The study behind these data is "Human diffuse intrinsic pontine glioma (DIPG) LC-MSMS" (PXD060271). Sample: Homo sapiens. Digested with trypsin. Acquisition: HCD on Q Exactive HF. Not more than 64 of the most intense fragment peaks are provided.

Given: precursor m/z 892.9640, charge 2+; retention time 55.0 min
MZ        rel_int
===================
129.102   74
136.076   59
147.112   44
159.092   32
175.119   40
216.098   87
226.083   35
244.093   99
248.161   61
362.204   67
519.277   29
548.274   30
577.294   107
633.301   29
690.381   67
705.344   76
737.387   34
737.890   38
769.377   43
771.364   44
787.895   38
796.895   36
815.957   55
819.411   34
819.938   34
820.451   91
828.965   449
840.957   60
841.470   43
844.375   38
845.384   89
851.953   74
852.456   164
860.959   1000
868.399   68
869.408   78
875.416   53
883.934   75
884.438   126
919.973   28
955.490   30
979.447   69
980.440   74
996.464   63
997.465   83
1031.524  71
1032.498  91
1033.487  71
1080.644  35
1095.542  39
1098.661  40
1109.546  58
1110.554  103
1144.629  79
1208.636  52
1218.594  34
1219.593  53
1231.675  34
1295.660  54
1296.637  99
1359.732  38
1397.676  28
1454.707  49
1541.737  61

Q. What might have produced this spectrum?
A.
  (ac)-M(ox)M(ox)GHRPVLVLSQNTK (99%)

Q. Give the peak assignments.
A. 147.112 -> y1 +K, 248.161 -> y2 +T, 362.204 -> y3 +N, 577.294 -> y5 +SQ, 690.381 -> y6 +L, 1098.661 -> y10, 996.464 -> b8, 1095.542 -> b9 +V, 548.274 -> b9++, 1208.636 -> b10 +L, 1295.660 -> b11 +S, 769.377 -> b13++ +QN, 129.102 -> y1-H2O, 1080.644 -> y10-H2O, 979.447 -> b8-NH3, 1144.629 -> b10-CH4SO, 860.959 -> p-CH4SO++, 884.438 -> p-NH3++

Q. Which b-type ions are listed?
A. b8, b9, b10, b11 and b13.

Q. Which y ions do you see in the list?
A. y1, y2, y3, y5, y6 and y10.